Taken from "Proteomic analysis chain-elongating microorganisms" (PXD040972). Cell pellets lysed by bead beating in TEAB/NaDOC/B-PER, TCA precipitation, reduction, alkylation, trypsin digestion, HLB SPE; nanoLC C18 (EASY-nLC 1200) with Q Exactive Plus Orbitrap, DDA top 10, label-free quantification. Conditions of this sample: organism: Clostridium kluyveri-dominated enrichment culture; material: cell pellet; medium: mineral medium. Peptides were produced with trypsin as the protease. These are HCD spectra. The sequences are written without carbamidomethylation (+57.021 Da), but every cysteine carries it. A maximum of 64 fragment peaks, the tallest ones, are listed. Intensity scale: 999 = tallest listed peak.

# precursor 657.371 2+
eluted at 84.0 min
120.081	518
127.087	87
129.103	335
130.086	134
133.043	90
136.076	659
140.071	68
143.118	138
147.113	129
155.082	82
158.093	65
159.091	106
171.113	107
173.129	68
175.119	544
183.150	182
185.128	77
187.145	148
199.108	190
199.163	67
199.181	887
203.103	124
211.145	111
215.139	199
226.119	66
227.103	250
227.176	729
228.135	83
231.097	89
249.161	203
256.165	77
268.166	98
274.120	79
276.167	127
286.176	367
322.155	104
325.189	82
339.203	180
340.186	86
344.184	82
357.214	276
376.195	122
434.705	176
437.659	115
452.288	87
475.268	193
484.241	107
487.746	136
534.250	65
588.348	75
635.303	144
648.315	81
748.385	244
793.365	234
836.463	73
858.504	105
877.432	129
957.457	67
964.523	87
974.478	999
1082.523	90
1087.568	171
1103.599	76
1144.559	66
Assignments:
175.119: y1
276.167: y2
534.250: y4
635.303: y5
748.385: y6
877.432: y7
974.478: y8
487.746: y8^2
1087.568: y9
227.176: b2
158.093: y1-17
957.457: y8-17
199.181: a2
340.186: int(IPE)
344.184: int(ELT)
Interpretation: LIIPELTEETR
Reliability: confident, 99%
Molecular formula: C58H100N14O20; Calculated monoisotopic mass: 1312.7238 Da; Stretches of unproven order: none